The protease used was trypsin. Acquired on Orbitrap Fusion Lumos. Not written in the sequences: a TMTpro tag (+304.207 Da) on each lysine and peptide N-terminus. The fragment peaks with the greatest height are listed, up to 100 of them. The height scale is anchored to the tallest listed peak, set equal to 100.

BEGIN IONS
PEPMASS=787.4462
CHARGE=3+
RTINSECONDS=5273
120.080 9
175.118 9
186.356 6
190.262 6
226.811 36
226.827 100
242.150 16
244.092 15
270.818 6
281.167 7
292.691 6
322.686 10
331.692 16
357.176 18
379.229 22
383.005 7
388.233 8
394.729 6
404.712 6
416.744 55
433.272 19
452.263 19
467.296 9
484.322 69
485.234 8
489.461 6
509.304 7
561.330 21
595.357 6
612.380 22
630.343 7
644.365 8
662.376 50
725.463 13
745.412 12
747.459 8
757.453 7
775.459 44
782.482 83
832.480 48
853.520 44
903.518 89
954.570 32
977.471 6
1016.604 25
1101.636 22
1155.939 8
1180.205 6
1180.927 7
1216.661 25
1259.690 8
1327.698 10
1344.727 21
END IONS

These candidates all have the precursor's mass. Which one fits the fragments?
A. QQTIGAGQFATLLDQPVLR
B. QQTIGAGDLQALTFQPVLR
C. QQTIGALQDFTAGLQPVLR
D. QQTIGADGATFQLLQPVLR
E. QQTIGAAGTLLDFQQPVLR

Best fit: C

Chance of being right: 0.99
Explained peaks: imm F at 120.080; y(1) at 175.118; internal-LQ at 242.150; internal-QD at 244.092; internal-LQD at 357.176; b(1) at 433.272; y(4)-17 at 467.296; y(4) at 484.322; b(2) at 561.330; y(5)-17 at 595.357; y(5) at 612.380; b(3)-18 at 644.365; b(3) at 662.376; y(6) at 725.463; b(4)-18 at 757.453; b(4) at 775.459; y(7) at 782.482; b(5) at 832.480; y(8) at 853.520; b(6) at 903.518; y(9) at 954.570; b(7) at 1016.604; y(10) at 1101.636; y(11) at 1216.661; b(9) at 1259.690; y(12)-17 at 1327.698; y(12) at 1344.727